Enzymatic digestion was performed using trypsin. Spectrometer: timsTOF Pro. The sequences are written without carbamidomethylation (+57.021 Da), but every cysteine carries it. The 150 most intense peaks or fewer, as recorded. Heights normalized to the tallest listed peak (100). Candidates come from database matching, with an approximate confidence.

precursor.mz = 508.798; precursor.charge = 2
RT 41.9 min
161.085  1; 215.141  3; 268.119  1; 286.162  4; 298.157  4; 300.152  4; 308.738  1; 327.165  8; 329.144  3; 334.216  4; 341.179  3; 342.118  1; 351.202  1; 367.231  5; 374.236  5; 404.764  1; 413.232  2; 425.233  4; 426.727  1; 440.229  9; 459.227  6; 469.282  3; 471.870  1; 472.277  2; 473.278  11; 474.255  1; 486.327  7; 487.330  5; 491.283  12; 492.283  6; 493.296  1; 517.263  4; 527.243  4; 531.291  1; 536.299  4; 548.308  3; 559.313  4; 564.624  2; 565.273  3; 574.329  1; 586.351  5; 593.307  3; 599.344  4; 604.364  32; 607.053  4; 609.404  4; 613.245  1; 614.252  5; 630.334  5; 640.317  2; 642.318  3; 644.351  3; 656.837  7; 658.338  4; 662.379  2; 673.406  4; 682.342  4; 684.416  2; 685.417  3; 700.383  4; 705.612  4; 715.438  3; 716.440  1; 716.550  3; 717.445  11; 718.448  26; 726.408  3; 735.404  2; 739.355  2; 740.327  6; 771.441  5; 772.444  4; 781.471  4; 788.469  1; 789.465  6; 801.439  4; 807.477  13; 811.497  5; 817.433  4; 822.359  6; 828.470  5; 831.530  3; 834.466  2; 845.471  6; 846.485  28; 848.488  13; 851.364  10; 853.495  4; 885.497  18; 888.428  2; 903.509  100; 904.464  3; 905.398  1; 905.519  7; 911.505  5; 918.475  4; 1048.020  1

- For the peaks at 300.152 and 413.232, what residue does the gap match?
  Between the peaks lies a gap of 113.080, matching leucine or isoleucine (L/I), for which the residue mass is 113.084.

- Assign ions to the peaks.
  y5+ = 491.283; y6+ +I = 604.364; y7+ +L = 717.445; y8+ +E = 846.485; y9+ +G = 903.509; b3+ +IGE = 300.152; b4+ +L = 413.232; y5-H2O+ = 473.278; y5-NH3+ = 474.255; y6-H2O+ = 586.351; y8-H2O+ = 828.470; y9-H2O+ = 885.497; y5+ isotope = 492.283

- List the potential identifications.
  IGELISASVK, probability 99%

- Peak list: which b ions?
  b3 and b4.

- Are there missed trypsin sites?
  It has none.

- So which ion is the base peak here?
  Identity of m/z 903.509: y9+ - the last 9 residues (GELISASVK), charge 1+.

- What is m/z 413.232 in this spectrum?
  Identity of m/z 413.232: b4+ - the first 4 residues (IGEL), charge 1+.